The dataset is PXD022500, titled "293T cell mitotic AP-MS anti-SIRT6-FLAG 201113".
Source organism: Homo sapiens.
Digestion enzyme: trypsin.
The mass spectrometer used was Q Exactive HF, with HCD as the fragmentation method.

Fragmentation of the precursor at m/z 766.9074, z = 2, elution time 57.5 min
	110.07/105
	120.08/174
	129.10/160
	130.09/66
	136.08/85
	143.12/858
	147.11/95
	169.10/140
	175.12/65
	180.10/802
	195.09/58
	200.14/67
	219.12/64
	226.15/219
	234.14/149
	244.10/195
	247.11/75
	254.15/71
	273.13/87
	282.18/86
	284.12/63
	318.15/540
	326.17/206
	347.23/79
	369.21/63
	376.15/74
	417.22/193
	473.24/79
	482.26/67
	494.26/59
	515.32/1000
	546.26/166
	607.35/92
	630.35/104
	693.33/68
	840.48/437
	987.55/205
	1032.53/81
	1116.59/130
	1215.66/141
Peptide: (+57.02)-LM(+15.99)VEFPLDPALSK
Match probability: 90%
Also possible: none found
Modifications: carbamidomethylation on the N-terminus and oxidation on M2
Elemental formula: C70H113N15O21S
Monoisotopic mass: 1531.7956 Da
Mass error: +3.0 ppm
Share of listed intensity explained: 76%
Bonds covered: 9 of 12
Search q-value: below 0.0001
Source protein: Pre-mRNA-splicing factor ATP-dependent RNA helicase PRP16 (DHX38, Q92620)
Location: 945-957
Order not shown by the fragments: L1-M2, P6-L7, P9-A10
Peak assignments: imm. F (120.08) | y1-H2O (129.10) | y1-NH3 (130.09) | a1 (143.12) | y1 (147.11) | int PA (169.10) | int M(+15.99)V-CO (219.12) | y2 (234.14) | int M(+15.99)V (247.11) | b2-CH4SO (254.15) | int PAL (282.18) | int DPA (284.12) | b2 (318.15) | int PLD (326.17) | y3 (347.23) | int PALS (369.21) | int M(+15.99)VE (376.15) | b3 (417.22) | int VEFP (473.24) | b4-CH4SO (482.26) | int PLDPA (494.26) | y5 (515.32) | b4 (546.26) | int PLDPAL (607.35) | y6 (630.35) | b5 (693.33) | y8 (840.48) | y9 (987.55) | y10 (1116.59) | y11 (1215.66)